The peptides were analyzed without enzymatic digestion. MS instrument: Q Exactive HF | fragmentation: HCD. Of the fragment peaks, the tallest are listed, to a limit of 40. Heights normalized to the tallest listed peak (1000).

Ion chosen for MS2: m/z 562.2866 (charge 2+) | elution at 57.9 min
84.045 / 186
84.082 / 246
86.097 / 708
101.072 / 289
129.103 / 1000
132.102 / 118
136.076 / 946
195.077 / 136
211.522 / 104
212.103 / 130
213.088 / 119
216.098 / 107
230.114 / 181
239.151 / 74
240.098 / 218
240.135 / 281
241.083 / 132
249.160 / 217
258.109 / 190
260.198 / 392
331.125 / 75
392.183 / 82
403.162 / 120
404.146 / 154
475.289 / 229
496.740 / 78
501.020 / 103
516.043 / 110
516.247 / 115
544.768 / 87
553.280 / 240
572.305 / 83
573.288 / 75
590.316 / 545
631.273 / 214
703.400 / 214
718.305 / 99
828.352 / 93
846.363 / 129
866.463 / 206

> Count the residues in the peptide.
9 residues.

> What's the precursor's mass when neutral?
1122.559 Da, obtained as 2 × (m/z − 1.00728).

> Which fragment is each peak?
132.102 is y1; 260.198 is y2; 475.289 is y4; 590.316 is y5; 703.400 is y6; 866.463 is y7; 258.109 is b2; 496.740 is b8++; 572.305 is y5-H2O; 573.288 is y5-NH3; 240.098 is b2-H2O; 241.083 is b2-NH3; 403.162 is b3-H2O; 404.146 is b3-NH3; 516.247 is b4-H2O; 631.273 is b5-H2O; 718.305 is b6-H2O; 846.363 is b7-H2O; 101.072 is a1; 230.114 is a2; 553.280 is prec-H2O++; 216.098 is int SQ; 331.125 is int DSQ; 392.183 is int YID; 84.045 is imm E-H2O; 84.082 is imm K-NH3; 86.097 is imm L/I; 136.076 is imm Y

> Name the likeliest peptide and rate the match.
{"QEYIDSQKL": "99%"}

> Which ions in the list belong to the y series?
y1, y2, y4, y5, y6 and y7.

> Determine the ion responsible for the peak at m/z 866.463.
The annotation at m/z 866.463 is y7, which stands for the last 7 residues (YIDSQKL), charge 1+.

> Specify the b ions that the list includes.
b2 and b8.